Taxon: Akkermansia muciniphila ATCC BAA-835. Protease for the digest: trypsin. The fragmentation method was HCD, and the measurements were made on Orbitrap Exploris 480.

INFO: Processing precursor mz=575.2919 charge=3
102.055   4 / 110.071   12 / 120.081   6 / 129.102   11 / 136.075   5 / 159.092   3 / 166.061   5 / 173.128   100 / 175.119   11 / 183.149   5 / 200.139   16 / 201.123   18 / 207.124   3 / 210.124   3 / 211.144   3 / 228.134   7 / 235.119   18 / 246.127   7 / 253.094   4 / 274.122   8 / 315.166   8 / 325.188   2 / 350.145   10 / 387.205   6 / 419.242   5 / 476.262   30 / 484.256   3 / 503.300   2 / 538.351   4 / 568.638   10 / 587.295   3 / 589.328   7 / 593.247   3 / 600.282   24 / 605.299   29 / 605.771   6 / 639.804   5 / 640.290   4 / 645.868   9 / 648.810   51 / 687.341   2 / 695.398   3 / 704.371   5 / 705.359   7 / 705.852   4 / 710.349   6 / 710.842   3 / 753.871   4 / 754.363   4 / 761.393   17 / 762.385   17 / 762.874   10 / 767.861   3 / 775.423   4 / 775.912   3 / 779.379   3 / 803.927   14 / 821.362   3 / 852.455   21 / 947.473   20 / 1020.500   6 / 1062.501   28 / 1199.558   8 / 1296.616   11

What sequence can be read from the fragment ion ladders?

The neutral mass of the precursor (m/z 575.2919, 3+) is 1722.854 Da.

Take water plus a proton (19.018) as the start and read the y series from the C-terminus:
y1 175.119: +156.101 = R
y3 419.242: +244.123 = a gap, perhaps F + P, or L/I + M
y4 476.262: +57.020 = G
y5 605.299: +129.037 = E
y6 704.371: +99.072 = V
y7 761.393: +57.022 = G
y8 947.473: +186.080 = W
y9 1062.501: +115.028 = D
y10 1199.558: +137.057 = H
y11 1296.616: +97.058 = P
Delta (MH+ - last y): 427.25 = a gap, left open

b-ion series, N-terminus onward, starting at 1.007 (a proton):
b2 201.123: +200.116 = a gap, perhaps L/I + S, or T + V
b3 315.166: +114.043 = N
b? 1020.500: +705.334 = a gap, left open

Across the two ladders, b 315.166 to the complement of y 1296.616: 113.09 = L/I

What the steps support is <gap 200.116>NLPHDWGVEG<gap 244.123>R; they leave the rest open. I and L are not distinguished.

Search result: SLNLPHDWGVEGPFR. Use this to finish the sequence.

200.116: SL, 200.116 by calculation
244.123: PF, 244.121 by calculation
Its calculated mass is 1722.848 Da, and the precursor gives 1722.854.

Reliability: confident, 99%
What each peak is:
a(2): 173.13
y(11)^2: 648.81
y(4): 476.26
y(5): 605.30
y(9): 1062.50
y(10)^2: 600.28
y(8): 947.47
b(2): 201.12
int. PH: 235.12
y(7): 761.39
int. LN-CO: 200.14
H immonium: 110.07
y(11): 1296.62
y(1): 175.12
int. PHD: 350.15
b(3): 315.17
y(10): 1199.56
int. LN: 228.13
y(12)^2: 705.36
F immonium: 120.08
b(9): 1020.50
int. LP-CO: 183.15
y(3): 419.24
y(11)-H2O^2: 639.80
y(6): 704.37
E immonium: 102.06
int. HD: 253.09
y(11)-NH3^2: 640.29
int. PH-CO: 207.12
int. PHDWG: 593.25
W immonium: 159.09
y(5)-H2O: 587.30
y(3)^2: 210.12
int. LP: 211.14
y(6)-NH3: 687.34
int. NLP: 325.19